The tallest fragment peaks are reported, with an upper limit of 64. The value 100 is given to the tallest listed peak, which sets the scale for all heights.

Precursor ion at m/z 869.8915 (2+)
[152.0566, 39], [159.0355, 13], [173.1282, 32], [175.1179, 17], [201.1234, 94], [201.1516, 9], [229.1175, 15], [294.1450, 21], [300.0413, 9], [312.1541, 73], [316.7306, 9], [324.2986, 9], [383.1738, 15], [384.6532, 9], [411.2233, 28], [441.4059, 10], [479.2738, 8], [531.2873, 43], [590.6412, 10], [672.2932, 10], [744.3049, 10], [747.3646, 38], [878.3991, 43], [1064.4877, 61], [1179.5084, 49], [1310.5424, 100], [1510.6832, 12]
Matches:
* EVTVMDWMTDLNER, 99%
Mods: none; Error: -1.0 ppm; Share of listed intensity explained: 73%; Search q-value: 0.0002; Protein's organism: Caenorhabditis elegans; Stretches of unproven order: E1-V2, T3-V4, T9-D10, L11-E13
Assigned peaks: y1 175.1179 | a2 201.1234 | b2 229.1175 | b3-H2O 312.1541 | b4-H2O 411.2233 | y4 531.2873 | y6 747.3646 | y7 878.3991 | y8 1064.4877 | y9 1179.5084 | y10 1310.5424 | y12 1510.6832

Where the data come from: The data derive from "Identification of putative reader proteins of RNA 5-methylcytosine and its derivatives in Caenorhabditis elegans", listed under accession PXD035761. This one is from Caenorhabditis elegans. Sample details: material: whole worm lysate, RNA bait pulldown; time: gravid adult; medium: NGM plates with E. coli HB101. The peptides result from digestion with trypsin. Instrument = Q Exactive. Charge deconvolution was applied to those fragments whose charge was readable.